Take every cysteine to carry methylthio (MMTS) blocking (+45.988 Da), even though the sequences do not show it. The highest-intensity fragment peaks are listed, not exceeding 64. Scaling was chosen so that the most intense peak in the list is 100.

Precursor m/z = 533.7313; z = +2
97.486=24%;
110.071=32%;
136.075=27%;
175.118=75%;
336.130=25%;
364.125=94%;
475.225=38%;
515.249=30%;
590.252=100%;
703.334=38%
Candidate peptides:
1. (-17.03)-QDHIDNADR | secure, 99%
PTMs: cyclisation to pyroglutamate on the N-terminus; Formula: C42H63N15O18; Calculated monoisotopic mass: 1065.4476 Da; Error: +0.5 ppm; Matched intensity: 83%; Bond coverage: 4 of 8; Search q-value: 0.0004; From protein: Aspartokinase (HOM3, P10869); Taxon: Saccharomyces cerevisiae; Neutral mass: 1065.448 Da; Order taken from the database: Q1-H3, N6-D8
Annotated peaks: 175.118 = y1, 475.225 = y4, 590.252 = y5, 703.334 = y6, 364.125 = b3, 336.130 = a3, 110.071 = imm(H)

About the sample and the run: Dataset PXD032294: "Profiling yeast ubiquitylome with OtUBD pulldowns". Material from Saccharomyces cerevisiae was analysed. Conditions of this sample: material: whole cell lysate, affinity pulldown eluate; medium: YPD; time: mid-exponential phase. Protein digestion was performed with trypsin. The instrument used was Q Exactive.